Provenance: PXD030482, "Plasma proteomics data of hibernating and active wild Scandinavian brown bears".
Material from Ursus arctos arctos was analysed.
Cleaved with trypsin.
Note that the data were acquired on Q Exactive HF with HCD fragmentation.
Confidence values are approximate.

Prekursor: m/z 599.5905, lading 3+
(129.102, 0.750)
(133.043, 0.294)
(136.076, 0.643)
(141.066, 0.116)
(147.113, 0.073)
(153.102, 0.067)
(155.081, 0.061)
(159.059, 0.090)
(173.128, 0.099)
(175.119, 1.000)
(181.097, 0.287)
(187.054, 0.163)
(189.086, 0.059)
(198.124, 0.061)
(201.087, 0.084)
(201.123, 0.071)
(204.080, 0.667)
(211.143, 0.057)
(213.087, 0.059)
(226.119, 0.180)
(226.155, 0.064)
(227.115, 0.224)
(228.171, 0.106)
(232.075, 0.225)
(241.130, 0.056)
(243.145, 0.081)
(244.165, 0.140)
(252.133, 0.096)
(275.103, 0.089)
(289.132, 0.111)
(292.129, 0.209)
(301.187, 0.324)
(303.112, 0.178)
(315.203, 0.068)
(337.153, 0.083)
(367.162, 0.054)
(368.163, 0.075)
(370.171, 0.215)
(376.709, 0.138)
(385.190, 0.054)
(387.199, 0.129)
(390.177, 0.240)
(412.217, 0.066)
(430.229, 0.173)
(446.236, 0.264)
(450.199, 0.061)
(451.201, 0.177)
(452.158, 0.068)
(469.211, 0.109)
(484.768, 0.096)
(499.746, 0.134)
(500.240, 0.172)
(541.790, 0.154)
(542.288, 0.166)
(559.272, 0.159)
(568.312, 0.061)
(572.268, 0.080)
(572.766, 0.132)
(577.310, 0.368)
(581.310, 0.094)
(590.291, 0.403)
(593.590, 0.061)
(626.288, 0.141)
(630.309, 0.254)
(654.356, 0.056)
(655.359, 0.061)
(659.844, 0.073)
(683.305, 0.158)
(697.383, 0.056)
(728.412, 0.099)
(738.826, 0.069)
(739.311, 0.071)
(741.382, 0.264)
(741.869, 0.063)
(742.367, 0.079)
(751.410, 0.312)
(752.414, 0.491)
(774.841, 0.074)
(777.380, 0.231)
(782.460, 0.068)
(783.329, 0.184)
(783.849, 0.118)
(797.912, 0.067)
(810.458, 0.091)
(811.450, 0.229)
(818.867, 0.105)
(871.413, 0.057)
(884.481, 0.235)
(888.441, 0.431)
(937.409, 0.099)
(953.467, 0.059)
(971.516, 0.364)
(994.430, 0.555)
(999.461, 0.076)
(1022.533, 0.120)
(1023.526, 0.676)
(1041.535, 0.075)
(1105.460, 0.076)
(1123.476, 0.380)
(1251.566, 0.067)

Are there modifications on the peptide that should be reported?
Yes, record carbamidomethylation on C1 and carbamidomethylation on C9.

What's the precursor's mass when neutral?
From (m/z − 1.00728) × 3 we get 1795.750 Da.

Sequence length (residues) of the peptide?
16 residues long.

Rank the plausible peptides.
1. C(cam)AAENKEGC(cam)FAEEGPK - very high

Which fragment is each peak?
129.102 is y1-H2O, 133.043 is a1, 147.113 is y1, 204.080 is a2, 226.155 is y2-H2O, 232.075 is b2, 244.165 is y2, 301.187 is y3, 303.112 is b3, 412.217 is y4-H2O, 430.229 is y4, 469.211 is y8^2+, 559.272 is y5, 593.590 is precursor-H2O^3+, 626.288 is y11^2+, 630.309 is y6, 683.305 is y12^2+, 738.826 is y13-H2O^2+, 739.311 is y13-NH3^2+, 774.841 is y14-NH3^2+, 777.380 is y7, 818.867 is y15^2+, 937.409 is y8, 994.430 is y9, 1105.460 is y10-H2O, 1123.476 is y10, 1251.566 is y11

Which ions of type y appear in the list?
y1, y2, y3, y4, y5, y6, y7, y8, y9, y10, y11, y12 and y15.

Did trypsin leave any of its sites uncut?
Cleavage did not occur after K6; the total is 1.

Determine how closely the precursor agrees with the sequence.
Expected m/z 599.5908; deviation -0.5 ppm.

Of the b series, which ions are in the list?
b2 and b3.